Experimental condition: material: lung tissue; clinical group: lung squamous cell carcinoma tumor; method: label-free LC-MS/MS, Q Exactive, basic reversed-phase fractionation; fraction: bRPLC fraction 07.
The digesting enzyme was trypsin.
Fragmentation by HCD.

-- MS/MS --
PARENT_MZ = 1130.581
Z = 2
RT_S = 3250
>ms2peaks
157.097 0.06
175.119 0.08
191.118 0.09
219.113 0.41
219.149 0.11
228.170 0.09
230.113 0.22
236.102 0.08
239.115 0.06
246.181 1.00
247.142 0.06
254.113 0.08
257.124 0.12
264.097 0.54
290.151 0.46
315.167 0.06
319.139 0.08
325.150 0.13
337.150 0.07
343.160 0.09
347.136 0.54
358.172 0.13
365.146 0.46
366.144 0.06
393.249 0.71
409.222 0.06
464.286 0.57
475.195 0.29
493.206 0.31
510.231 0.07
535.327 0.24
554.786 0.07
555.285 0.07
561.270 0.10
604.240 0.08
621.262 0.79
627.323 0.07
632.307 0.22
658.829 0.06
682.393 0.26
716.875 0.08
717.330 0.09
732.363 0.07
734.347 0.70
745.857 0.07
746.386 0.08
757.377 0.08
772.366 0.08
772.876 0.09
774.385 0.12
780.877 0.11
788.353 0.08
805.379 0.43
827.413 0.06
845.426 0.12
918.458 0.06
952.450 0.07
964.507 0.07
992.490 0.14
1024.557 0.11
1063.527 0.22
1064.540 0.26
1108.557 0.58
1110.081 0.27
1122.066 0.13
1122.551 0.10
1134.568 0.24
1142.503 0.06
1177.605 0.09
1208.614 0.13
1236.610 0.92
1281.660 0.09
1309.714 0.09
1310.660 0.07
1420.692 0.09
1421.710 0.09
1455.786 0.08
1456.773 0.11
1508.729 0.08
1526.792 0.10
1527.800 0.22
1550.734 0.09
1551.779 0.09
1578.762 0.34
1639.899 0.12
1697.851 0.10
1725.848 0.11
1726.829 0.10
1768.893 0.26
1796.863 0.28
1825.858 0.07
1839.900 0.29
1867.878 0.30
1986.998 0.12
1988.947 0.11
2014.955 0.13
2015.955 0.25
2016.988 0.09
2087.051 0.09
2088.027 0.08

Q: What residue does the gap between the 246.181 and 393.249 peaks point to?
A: They sit 147.068 apart, and that matches phenylalanine (F) (residue mass 147.068).

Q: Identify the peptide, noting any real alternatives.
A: (carb)-GYTQQLAFRQPSSAFAAFVK
Confidence: high
Competing matches: none found

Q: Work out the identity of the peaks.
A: 246.181 y2, 393.249 y3, 464.286 y4, 535.327 y5, 682.393 y6, 1024.557 y10, 1455.786 y13, 1526.792 y14, 1639.899 y15, 264.097 b2, 365.146 b3, 493.206 b4, 621.262 b5, 734.347 b6, 805.379 b7, 952.450 b8, 1108.557 b9, 1236.610 b10, 1420.692 b12, 1578.762 b14, 1725.848 b15, 1796.863 b16, 1867.878 b17, 2014.955 b18, 228.170 y2-H2O, 347.136 b3-H2O, 475.195 b4-H2O, 604.240 b5-NH3, 717.330 b6-NH3, 788.353 b7-NH3, 658.829 b11-NH3^2+, 745.857 b13-NH3^2+, 780.877 b14-H2O^2+, 236.102 a2, 337.150 a3, 1208.614 a10, 1839.900 a17, 1122.066 precursor-NH3^2+, 191.118 internal-AF-CO, 219.113 internal-AF, 219.149 internal-FV-CO, 230.113 internal-TQ, 247.142 internal-FV, 257.124 internal-QQ, 290.151 internal-AFA, 343.160 internal-PSSA, 358.172 internal-TQQ, 561.270 internal-PSSAFA, 2015.955 b18 isotope

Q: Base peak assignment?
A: The ion y2 gives the peak at m/z 246.181; it corresponds to the last 2 residues (VK), charge 1+.

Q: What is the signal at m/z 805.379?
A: m/z: 805.379 | Ion: b7 | Description: the first 7 residues (GYTQQLA), charge 1+